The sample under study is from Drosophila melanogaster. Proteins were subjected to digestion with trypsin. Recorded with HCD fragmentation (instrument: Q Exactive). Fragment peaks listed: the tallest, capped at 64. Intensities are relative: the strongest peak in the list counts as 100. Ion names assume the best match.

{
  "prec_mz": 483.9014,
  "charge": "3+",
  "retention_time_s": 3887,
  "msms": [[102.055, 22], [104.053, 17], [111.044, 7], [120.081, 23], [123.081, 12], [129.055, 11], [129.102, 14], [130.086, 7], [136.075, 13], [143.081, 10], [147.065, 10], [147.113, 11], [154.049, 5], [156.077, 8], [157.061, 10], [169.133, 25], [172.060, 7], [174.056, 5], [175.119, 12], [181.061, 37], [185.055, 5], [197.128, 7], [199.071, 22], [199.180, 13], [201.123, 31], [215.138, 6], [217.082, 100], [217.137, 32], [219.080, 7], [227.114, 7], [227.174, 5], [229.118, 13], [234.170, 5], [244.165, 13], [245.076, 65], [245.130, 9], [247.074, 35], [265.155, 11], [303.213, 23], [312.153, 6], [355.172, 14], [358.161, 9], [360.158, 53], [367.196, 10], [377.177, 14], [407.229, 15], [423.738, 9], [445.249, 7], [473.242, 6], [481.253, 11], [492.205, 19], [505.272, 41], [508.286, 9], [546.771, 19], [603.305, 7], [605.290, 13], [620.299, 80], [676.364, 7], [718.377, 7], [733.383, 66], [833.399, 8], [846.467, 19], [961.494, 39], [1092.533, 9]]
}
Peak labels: 147.113 = y1 +K; 303.213 = y2 +R; 505.272 = y4 +SD; 620.299 = y5 +D; 733.383 = y6 +I; 367.196 = y6(2+); 846.467 = y7 +I; 423.738 = y7(2+); 961.494 = y8 +D; 481.253 = y8(2+); 1092.533 = y9 +M; 546.771 = y9(2+); 245.076 = b2 +DE; 358.161 = b3 +I; 129.102 = y1-H2O; 130.086 = y1-NH3; 217.082 = a2; 199.180 = int II-CO; 201.123 = int DI-CO; 217.137 = int IM-CO; 219.080 = int MD-CO; 227.174 = int II; 229.118 = int DI; 245.130 = int IM; 247.074 = int MD; 360.158 = int IMD; 473.242 = int IMDI; 102.055 = imm(E); 104.053 = imm(M)
Best hit: DEIMDIIDSDRK [confident]
Modifications: none; Chemical formula: C59H100N16O24S; Calculated mass: 1448.6817 Da; Share of listed intensity explained: 66%; Cleavages seen: 9 of 11; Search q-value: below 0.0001; Source protein: FACT complex subunit spt16 (dre4, Q8IRG6); Protein positions: 201-212; Protein's organism: Drosophila melanogaster